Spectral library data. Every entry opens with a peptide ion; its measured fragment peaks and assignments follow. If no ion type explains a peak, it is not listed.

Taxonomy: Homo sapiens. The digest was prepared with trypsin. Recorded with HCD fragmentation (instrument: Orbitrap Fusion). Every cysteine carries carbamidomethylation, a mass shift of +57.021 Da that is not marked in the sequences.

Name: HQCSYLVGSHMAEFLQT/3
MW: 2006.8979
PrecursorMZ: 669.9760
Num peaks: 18
120.065 8 y1+
120.081 24 imm F
136.075 5 imm Y
230.113 19 y2-H2O+
231.096 9 y2-NH3+
266.125 20 b2+
277.153 7 int YL
576.259 16 b10-H2O++
585.259 52 b10++
650.784 20 b11++
651.285 22 b11++ iso1
676.252 6 b5+
686.293 46 b12++
750.822 100 b13++
789.332 21 b6+
824.351 28 b14++
888.400 23 b7+
1032.458 9 b9+
Estimated confidence: high